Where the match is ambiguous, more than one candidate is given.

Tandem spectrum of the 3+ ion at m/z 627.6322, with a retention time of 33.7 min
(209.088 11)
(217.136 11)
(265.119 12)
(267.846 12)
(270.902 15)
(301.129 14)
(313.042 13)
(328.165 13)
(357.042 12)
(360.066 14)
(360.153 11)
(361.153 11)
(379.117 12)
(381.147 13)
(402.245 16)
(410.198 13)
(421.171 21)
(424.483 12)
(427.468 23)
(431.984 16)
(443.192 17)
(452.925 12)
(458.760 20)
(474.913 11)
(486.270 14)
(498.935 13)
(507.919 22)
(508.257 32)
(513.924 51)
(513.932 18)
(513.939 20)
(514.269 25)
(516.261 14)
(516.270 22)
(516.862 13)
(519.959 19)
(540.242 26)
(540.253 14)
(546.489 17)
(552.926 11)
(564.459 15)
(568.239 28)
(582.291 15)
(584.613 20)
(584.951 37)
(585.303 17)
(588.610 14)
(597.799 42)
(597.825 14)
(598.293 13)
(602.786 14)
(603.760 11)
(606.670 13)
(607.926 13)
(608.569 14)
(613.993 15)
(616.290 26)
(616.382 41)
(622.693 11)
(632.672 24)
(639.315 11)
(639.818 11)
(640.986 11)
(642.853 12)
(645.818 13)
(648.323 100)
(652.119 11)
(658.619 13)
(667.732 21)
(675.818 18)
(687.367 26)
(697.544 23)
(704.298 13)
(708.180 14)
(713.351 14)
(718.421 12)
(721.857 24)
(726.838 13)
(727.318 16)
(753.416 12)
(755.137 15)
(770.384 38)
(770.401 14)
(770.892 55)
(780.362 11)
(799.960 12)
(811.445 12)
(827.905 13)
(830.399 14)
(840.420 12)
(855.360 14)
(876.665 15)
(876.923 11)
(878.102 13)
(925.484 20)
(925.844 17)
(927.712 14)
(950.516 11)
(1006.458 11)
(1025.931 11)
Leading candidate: EPDPFTYDYHTLRIGG, probability 99%
Mods: none | Theoretical neutral mass: 1879.8741 Da | Error: +0.4 ppm | Intensity explained: 29% | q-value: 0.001 | Protein: Phospholemman (Fxyd1, Q9Z239) | Measured neutral mass: 1879.875 Da | Residues whose order the peaks leave open: E1-P2, Y9-H10, T11-L12, R13-G16
Peak identities:
ion	m/z
y4	402.245
y6	616.382
y8^2	458.760
y9^2	516.270
y10^2	597.799
y11^2	648.323
y12^2	721.857
y13^2	770.384
y13^3	513.924
y14^2	827.905
y11-18^2	639.315
y11-17^2	639.818
y12-17^2	713.351
b4-18	421.171
b5-18	568.239
DPF internal	360.153
y13^2 M+1	770.892

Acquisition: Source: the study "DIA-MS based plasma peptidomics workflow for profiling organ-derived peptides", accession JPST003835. Material from Mus musculus was analysed. Conditions of this sample: material: plasma; extract: endogenous peptide extract. The peptides under study were measured in the absence of a protease digestion step. The data come from timsTOF HT.